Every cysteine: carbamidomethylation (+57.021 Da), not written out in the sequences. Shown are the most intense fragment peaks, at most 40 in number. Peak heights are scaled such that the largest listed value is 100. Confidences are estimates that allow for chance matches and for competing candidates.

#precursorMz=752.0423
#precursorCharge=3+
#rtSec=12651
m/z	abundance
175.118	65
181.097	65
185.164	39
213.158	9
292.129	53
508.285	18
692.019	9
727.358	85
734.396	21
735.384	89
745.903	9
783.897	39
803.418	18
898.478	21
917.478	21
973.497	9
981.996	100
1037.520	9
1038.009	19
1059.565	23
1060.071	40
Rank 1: YQEDLDITHQLFKDFVSR (0.90)
Elemental formula: C102H152N26O32; Mass error: -0.7 ppm; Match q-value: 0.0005; Protein: Inner membrane peptidase (sohB, Q88G04); Position in protein: 238-255
Peak assignments: y1 at 175.118, b2 at 292.129, y4 at 508.285, y12++ at 745.903, y13++ at 803.418, y7 at 898.478, y15++ at 917.478, y16-NH3++ at 973.497, y16++ at 981.996, y17-NH3++ at 1037.520

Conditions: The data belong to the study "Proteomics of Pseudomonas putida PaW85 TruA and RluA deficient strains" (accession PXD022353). Sample origin: Pseudomonas putida KT2440. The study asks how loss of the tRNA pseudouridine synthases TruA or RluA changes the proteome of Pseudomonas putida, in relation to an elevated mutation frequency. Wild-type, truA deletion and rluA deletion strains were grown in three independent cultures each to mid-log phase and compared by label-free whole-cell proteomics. Sample details: strain: PaW85 (KT2440 isogenic); material: whole cells; genotype: wild type; medium: M9 glucose + casamino acids; time: mid-log phase. The digesting enzyme was trypsin. Recorded on LTQ Orbitrap XL.